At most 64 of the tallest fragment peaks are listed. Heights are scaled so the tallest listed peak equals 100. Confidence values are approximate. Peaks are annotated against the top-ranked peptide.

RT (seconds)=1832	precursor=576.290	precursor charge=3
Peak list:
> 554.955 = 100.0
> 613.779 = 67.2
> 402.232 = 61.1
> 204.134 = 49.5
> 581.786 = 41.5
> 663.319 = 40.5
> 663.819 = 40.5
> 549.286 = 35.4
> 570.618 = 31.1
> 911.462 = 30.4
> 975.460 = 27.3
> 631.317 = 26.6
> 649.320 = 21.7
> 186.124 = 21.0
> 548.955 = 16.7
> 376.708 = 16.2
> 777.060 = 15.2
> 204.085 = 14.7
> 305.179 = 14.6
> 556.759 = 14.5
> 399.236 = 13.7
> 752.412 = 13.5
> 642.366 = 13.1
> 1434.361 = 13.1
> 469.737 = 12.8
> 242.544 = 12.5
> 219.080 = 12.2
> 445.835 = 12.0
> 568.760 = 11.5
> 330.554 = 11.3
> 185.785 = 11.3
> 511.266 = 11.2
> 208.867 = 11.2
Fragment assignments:
- 204.13: y2 +GK
- 305.18: y3 +T
- 402.23: y4 +P
- 752.41: y7 +HNV
- 376.71: y7^2
- 469.74: y9^2 +AD
- 399.24: b3 +RIE
- 642.37: b6 +VGS
- 975.46: b9 +M(+15.99)AD
- 556.76: b10^2 +H
- 613.78: b11^2 +N
- 663.32: b12^2 +V
- 186.12: y2-H2O
- 911.46: b9-CH4SO
- 554.96: p-CH4SO^3
- 570.62: p-NH3^3
- 219.08: M(+15.99)A internal
- 663.82: b12^2 13C
Matches:
  RIEVGSM(+15.99)ADHNVPTGK, near certain
Chemical formula: C71H119N23O25S; Calculated mass: 1725.8468 Da; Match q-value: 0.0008; Species: Ramazzottius varieornatus; Precursor neutral mass: 1725.848 Da

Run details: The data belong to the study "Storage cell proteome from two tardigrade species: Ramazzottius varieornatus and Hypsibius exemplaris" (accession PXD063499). The study's record names Ramazzottius varieornatus and Hypsibius exemplaris. Recorded for this sample: material: storage cells; treatment: starved 48 h. Peptides were produced with trypsin as the protease. Acquisition: HCD on Orbitrap Exploris 480.